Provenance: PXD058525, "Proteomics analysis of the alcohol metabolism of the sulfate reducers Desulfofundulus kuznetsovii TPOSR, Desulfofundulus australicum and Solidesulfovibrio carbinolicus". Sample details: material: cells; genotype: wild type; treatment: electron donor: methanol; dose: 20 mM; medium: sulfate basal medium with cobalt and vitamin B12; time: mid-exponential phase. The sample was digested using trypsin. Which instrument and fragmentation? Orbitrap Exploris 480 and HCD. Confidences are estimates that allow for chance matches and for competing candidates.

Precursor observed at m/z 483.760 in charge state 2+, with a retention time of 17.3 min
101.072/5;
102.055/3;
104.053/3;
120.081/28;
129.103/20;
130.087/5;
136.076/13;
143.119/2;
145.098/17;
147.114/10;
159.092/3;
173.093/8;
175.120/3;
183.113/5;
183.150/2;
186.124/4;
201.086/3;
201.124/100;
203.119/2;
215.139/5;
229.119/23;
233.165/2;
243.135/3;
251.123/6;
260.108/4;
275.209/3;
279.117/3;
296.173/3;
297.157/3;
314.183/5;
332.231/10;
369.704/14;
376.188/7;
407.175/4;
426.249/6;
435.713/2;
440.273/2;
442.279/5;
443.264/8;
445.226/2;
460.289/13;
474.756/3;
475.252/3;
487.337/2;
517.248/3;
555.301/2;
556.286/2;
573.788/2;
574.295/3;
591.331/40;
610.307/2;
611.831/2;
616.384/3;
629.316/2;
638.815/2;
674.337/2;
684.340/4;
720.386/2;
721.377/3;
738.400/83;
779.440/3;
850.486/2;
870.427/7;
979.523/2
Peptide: DLFMQGKK
Probability correct: 0.99
Alternative assignments: none found
Explained intensity: 76%; Bond coverage: 7 of 7; Measured neutral mass: 965.505 Da
Assigned peaks: 101.072: imm. Q | 104.053: imm. M | 120.081: imm. F | 129.103: y1-H2O | 130.087: y1-NH3 | 147.114: y1 | 186.124: internal-GK | 201.124: a2 | 229.119: b2 | 251.123: internal-FM-CO | 260.108: internal-MQ | 275.209: y2 | 279.117: internal-FM | 314.183: internal-QGK | 332.231: y3 | 369.704: y6²⁺ | 376.188: b3 | 407.175: internal-FMQ | 426.249: y7²⁺ | 442.279: y4-H2O | 443.264: y4-NH3 | 445.226: internal-MQGK | 460.289: y4 | 474.756: p-H2O²⁺ | 591.331: y5 | 721.377: y6-NH3 | 738.400: y6